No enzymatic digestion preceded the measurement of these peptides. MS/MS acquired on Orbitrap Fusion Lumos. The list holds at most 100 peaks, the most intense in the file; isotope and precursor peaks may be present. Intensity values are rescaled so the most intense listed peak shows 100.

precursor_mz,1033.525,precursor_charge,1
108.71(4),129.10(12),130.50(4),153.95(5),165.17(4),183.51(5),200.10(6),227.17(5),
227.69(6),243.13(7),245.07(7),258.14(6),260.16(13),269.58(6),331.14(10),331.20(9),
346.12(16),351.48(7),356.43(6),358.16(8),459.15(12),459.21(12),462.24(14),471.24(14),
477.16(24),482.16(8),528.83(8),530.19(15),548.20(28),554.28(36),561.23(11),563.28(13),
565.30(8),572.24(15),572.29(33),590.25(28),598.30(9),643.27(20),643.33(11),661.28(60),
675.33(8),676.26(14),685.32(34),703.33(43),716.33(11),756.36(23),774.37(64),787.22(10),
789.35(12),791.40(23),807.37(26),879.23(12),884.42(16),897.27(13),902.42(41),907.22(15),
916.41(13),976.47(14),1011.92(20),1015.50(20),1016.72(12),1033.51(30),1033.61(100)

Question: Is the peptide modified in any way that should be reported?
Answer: No, none to report.

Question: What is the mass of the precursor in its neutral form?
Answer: Computed: 1032.518 Da. Method: (m/z − 1.00728) × 1.

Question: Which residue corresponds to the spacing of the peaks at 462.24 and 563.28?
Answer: Observed 101.04, residue mass 101.05, matched to threonine (T).

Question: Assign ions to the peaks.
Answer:
y2 260.16
y3 331.20
y4 462.24
y5 563.28
b2 227.17
b4 471.24
b5 572.29
b6 703.33
b7 774.37
b8 902.42
y7-H2O 789.35
b5-H2O 554.28
b6-H2O 685.32
b7-H2O 756.36
b8-H2O 884.42
a6 675.33
parent-H2O 1015.50
internal AQ 200.10
internal DE 245.07
internal MAQ 331.14
internal DET 346.12
internal IDE 358.16
internal IDET 459.21
internal DETM 477.16

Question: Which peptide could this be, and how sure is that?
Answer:
1. IIDETMAQL - 99%

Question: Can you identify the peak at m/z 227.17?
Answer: Peak at m/z 227.17, assigned b2: the first 2 residues (II), charge 1+.

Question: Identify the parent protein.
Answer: Structural maintenance of chromosomes protein 1A (SMC1A, Q14683, Homo sapiens), residues 862 to 870.